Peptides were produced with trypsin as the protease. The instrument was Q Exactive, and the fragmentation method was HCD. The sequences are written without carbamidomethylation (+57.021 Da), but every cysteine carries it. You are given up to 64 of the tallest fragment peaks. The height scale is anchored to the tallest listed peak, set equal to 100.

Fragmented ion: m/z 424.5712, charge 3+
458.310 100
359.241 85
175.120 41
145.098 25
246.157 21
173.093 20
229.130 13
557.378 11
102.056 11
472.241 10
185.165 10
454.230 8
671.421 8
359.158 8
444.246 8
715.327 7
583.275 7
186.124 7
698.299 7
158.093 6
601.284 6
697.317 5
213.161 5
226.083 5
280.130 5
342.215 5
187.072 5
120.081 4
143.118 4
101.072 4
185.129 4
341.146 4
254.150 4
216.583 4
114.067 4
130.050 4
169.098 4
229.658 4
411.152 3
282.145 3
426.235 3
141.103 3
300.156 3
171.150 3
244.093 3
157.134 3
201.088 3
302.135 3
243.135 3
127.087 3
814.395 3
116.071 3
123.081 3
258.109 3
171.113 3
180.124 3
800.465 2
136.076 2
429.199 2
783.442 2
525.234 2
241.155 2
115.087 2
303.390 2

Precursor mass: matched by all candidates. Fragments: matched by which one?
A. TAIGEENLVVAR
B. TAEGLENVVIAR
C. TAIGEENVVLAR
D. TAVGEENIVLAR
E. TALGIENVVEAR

Answer: B
A count of matched b and y ions gives 9 for A, 16 for B, 14 for C, 8 for D and 3 for E.

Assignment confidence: 99%
Matched peaks: 175.120 is y1; 246.157 is y2; 359.241 is y3; 180.124 is y3++; 458.310 is y4; 229.658 is y4++; 557.378 is y5; 671.421 is y6; 800.465 is y7; 173.093 is b2; 302.135 is b3; 359.158 is b4; 472.241 is b5; 601.284 is b6; 715.327 is b7; 814.395 is b8; 158.093 is y1-NH3; 229.130 is y2-NH3; 342.215 is y3-NH3; 783.442 is y7-NH3; 341.146 is b4-H2O; 454.230 is b5-H2O; 583.275 is b6-H2O; 697.317 is b7-H2O; 698.299 is b7-NH3; 145.098 is a2; 444.246 is a5; 143.118 is int. GL-CO; 157.134 is int. IA-CO; 171.113 is int. GL; 185.129 is int. IA; 185.165 is int. VI-CO; 187.072 is int. EG; 201.088 is int. AE; 213.161 is int. VI; 226.083 is int. EN-H2O; 243.135 is int. LE; 244.093 is int. EN; 258.109 is int. AEG; 282.145 is int. EGL-H2O; 300.156 is int. EGL; 429.199 is int. EGLE; 102.056 is immonium E